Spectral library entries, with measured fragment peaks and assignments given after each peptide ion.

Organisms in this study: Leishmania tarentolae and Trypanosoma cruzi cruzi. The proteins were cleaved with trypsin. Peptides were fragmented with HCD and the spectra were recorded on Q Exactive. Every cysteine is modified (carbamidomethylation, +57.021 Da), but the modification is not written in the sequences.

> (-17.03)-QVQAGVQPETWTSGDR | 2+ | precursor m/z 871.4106
    (129.1024,25)
    (130.0654,9)
    (175.1190,58) y1
    (187.0897,23)
    (210.0255,20)
    (218.0601,21)
    (235.0932,22)
    (263.0890,8)
    (311.1718,9) a3
    (331.1426,29)
    (339.1664,68) b3
    (410.2045,48) b4
    (467.2252,95) b5
    (486.3029,10)
    (535.2466,10) y5
    (559.2974,18)
    (562.3349,8)
    (566.2937,13) b6
    (604.8465,10)
    (605.3481,24)
    (605.8515,24)
    (781.4333,11)
    (795.4255,14)
    (796.4285,18)
    (822.3727,8) y7
    (825.4529,12)
    (861.9586,18)
    (862.4466,37)
    (895.5038,8)
    (1031.5669,14)
    (1048.4695,100) y9
    (1104.6268,8)
    (1105.6348,10)
    (1106.6355,18)
    (1159.5144,12)
    (1176.5319,36) y10
    (1182.6045,9)
    (1193.6719,10)
    (1332.6157,19) y12
    (1566.7826,10)
Confidence: 99%

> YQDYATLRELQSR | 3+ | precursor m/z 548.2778
    (119.0495,7)
    (136.0759,100) imm. Y
    (147.0441,10)
    (158.0922,2) y1-17
    (164.0712,1)
    (175.1195,4) y1
    (181.0626,2)
    (181.0972,24)
    (210.0259,2)
    (244.0937,2) internal QD
    (245.1257,1) y2-17
    (251.1025,4) internal DY-28
    (258.0759,2)
    (262.1518,1) y2
    (275.1026,5) b2-17
    (279.0983,3) internal DY
    (281.9144,1)
    (292.1295,7) b2
    (321.9067,3)
    (323.9242,8)
    (324.9321,2)
    (339.9153,3)
    (371.8894,8)
    (390.1319,2) b3-17
    (390.2101,1) y3
    (407.1555,3) b3
    (412.9175,4)
    (413.9012,4)
    (430.9150,5)
    (503.2942,2) y4
    (537.3104,2) y9^2
    (618.8384,6) y10^2
    (632.3361,2) y5
    (676.3521,9) y11^2
    (731.8683,5) y12-17^2
    (740.3846,3) y12^2
    (771.4146,2) y6-17
    (884.5027,2) y7-17
    (985.5522,2) y8-17
    (1056.5930,1)
Confidence: 99%